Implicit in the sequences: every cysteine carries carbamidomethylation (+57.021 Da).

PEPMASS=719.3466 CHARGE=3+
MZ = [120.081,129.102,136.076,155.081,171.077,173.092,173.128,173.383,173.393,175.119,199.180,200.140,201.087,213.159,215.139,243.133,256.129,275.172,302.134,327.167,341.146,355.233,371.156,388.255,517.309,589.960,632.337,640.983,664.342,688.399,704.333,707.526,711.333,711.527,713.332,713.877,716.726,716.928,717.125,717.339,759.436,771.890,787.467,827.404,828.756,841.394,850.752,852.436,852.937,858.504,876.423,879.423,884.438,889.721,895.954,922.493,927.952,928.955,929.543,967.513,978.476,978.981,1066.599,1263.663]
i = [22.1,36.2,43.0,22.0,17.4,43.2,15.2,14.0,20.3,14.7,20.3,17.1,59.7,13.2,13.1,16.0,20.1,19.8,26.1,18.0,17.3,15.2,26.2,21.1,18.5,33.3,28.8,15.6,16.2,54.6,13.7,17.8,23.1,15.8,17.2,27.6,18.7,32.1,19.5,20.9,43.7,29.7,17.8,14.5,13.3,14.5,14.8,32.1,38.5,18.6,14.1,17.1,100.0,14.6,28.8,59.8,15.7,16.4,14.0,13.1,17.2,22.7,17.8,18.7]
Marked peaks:
y(1) 175.119
y(6) 688.399
y(7) 787.467
y(8) 858.504
y(9) 929.543
y(10) 1066.599
y(13)++ 664.342
y(14)++ 713.877
y(17)++ 884.438
y(18)++ 927.952
y(19)++ 978.476
b(2) 201.087
b(3) 302.134
b(18)++ 876.423
y(16)-NH3++ 827.404
y(17)-CH4SO++ 852.436
y(18)-CH4SO++ 895.954
b(4)-H2O 371.156
a(2) 173.092
y(17)-CH4SO++ iso1 852.937
y(19)++ iso1 978.981
Call: AETSPEDVGGM[Oxidation]HAAVGILTER (confidence 99%)
Formula: C89H146N26O34S | Calculated monoisotopic mass: 2155.0215 Da | Mass error: -1.7 ppm | Intensity explained: 40% | Bonds covered: 12 of 20 | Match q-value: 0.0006 | Measured neutral mass: 2155.018 Da | Order not shown by the fragments: A1-E2, P5-D7, G9-M11, G16-L18, T19-E20

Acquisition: Experimental condition: organism: human gut microbiota; material: fecal microbes (stool). Protein cleavage by trypsin. The fragmentation method was HCD, and the measurements were made on Orbitrap Fusion.